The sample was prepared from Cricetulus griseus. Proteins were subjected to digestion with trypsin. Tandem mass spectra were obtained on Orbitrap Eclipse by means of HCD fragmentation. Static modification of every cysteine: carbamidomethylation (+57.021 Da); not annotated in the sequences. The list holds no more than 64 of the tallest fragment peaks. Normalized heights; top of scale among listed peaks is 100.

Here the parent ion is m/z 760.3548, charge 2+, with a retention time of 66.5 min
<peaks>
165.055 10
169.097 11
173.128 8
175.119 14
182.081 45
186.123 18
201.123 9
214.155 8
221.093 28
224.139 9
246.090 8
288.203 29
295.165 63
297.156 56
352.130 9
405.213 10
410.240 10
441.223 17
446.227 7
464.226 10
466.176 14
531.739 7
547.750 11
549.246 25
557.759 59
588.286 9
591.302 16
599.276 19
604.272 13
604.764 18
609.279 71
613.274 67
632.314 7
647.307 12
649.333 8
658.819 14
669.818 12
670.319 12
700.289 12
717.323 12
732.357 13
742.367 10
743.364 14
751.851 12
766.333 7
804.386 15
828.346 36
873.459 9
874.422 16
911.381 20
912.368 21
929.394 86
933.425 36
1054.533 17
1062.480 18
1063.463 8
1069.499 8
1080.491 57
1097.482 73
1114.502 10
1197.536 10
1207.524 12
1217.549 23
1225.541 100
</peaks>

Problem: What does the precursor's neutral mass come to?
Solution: Computed: 1518.695 Da. Method: (m/z − 1.00728) × 2.

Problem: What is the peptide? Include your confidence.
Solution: YGMNPHQTPAQLY
Assignment confidence: 99%

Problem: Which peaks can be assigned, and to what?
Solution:
169.097  PA internal
182.081  y1
221.093  b2
246.090  MN internal
295.165  y2
297.156  PAQ internal
352.130  b3
405.213  y3-H2O
410.240  PAQL internal
464.226  PHQT internal
466.176  b4
549.246  b10 2+
604.272  b11-H2O 2+
604.764  b11-NH3 2+
613.274  b11 2+
632.314  PHQTPA internal
669.818  b12 2+
670.319  b12 2+ 13C
700.289  b6
828.346  b7
911.381  b8-H2O
912.368  b8-NH3
929.394  b8
1054.533  y9
1097.482  b10
1207.524  b11-H2O
1225.541  b11